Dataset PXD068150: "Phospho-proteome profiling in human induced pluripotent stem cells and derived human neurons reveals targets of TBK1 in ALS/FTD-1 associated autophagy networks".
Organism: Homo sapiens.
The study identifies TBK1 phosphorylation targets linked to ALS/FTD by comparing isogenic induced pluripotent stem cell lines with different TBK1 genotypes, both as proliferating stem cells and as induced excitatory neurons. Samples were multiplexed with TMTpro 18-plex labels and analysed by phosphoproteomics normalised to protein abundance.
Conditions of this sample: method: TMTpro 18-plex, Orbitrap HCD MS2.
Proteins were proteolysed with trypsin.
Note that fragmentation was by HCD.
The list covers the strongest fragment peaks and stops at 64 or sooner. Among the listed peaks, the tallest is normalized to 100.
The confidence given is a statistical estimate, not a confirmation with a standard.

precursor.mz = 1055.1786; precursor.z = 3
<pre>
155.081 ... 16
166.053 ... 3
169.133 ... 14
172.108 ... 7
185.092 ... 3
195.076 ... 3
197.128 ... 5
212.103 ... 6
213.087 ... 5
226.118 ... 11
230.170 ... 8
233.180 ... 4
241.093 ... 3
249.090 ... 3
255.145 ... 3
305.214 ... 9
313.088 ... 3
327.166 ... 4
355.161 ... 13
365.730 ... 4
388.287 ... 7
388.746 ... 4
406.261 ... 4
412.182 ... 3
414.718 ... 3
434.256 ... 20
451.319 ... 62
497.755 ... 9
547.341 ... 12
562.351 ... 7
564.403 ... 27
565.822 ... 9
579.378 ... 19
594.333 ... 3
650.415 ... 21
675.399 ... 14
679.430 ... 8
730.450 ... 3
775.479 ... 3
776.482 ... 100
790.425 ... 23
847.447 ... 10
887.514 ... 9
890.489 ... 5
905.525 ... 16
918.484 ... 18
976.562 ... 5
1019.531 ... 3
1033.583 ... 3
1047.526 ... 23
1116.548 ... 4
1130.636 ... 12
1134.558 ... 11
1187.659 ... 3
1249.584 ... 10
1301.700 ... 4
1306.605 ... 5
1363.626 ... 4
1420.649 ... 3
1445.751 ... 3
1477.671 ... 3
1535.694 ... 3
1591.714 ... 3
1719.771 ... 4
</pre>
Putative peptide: (tmtpro)-ELQDGAESNGGGGGGGAGSGGGPGAEPDLK(tmtpro)
How sure: probable, 90%
Theoretical neutral mass: 3162.5311 Da
Precursor mass error: -5.4 ppm
Bonds covered: 19 of 29
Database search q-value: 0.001
Source protein: AT-rich interactive domain-containing protein 1A (ARID1A, O14497)
Protein's organism: Homo sapiens
Precursor neutral mass: 3162.514 Da
Matched peaks: {"int. GP": 155.08, "int. PD-CO": 185.09, "int. GGP": 212.10, "int. PD": 213.09, "int. PGA": 226.12, "whole tag": 305.21, "int. PGAE": 355.16, "y4++": 388.75, "a1+": 406.26, "b1+": 434.26, "y1+": 451.32, "b2+": 547.34, "y2+": 564.40, "y8++": 565.82, "y9++": 594.33, "b3+": 675.40, "y3+": 679.43, "y4+": 776.48, "b4+": 790.43, "b5+": 847.45, "y5-H2O+": 887.51, "a6+": 890.49, "y5+": 905.53, "b6+": 918.48, "y6+": 976.56, "a7+": 1019.53, "y7+": 1033.58, "b7+": 1047.53, "b8-H2O+": 1116.55, "y8+": 1130.64, "b8+": 1134.56, "y9+": 1187.66, "y11+": 1301.70, "y13+": 1445.75}